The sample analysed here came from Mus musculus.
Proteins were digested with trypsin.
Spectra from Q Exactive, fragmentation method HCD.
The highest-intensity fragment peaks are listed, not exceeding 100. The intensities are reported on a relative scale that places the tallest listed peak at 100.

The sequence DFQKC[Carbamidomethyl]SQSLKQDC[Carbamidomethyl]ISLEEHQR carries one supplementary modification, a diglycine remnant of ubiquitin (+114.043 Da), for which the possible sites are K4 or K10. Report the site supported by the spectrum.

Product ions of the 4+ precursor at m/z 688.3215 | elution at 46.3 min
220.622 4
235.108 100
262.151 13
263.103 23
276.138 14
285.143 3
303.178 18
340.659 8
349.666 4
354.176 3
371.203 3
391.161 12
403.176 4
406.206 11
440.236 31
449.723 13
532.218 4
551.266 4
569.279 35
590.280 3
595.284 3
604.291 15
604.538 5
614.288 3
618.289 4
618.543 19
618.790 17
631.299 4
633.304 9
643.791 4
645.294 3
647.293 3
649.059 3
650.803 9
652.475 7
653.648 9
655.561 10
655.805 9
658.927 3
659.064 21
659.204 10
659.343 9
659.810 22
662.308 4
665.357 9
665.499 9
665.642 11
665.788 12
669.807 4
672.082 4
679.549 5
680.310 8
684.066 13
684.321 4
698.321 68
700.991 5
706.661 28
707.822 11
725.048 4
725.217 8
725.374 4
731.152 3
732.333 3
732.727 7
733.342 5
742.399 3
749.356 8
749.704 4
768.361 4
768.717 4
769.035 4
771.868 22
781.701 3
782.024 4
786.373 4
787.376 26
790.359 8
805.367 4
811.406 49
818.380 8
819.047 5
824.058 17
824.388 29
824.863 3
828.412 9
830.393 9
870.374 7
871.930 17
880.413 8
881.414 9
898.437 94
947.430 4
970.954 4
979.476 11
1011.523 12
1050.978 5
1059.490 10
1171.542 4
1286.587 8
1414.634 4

y17+++ at 706.661, y12++ at 771.868 and y14++ at 871.930: consistent with K4, not with K10. K4 carries the modification: DFQK[GG]C[Carbamidomethyl]SQSLKQDC[Carbamidomethyl]ISLEEHQR.

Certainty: 0.99
Labelled peaks:
ion	m/z
y2+ +QR	303.178
y3+ +H	440.236
y3++	220.622
y4+ +E	569.279
y4++	285.143
y5+ +E	698.321
y5++	349.666
y6+ +L	811.406
y6++	406.206
y7+ +S	898.437
y7++	449.723
y8+ +I	1011.523
y9+ +C[Carbamidomethyl]	1171.542
y10+ +D	1286.587
y10++	643.791
y11+ +Q	1414.634
y11++	707.822
y12++ +K	771.868
y13++ +L	828.412
y14++ +S	871.930
y16++ +SQ	979.476
y17++ +C[Carbamidomethyl]	1059.490
y17+++	706.661
y18+++ +K[GG]	787.376
b2+ +DF	263.103
b3+ +Q	391.161
b4+ +K[GG]	633.304
b12++	790.359
b13++ +C[Carbamidomethyl]	870.374
b14+++ +I	618.289
b15+++ +S	647.293
y4-H2O+	551.266
y4-H2O++	276.138
y5-H2O+	680.310
y5-H2O++	340.659
y7-NH3+	881.414
y16-NH3++	970.954
y17-NH3++	1050.978
b10-H2O++	659.810
a2+	235.108
p-NH3++++	684.066
internal QK[GG]	371.203
internal K[GG]C[Carbamidomethyl]	403.176
internal KQDC[Carbamidomethyl]	532.218
p-NH3++++ 13C	684.321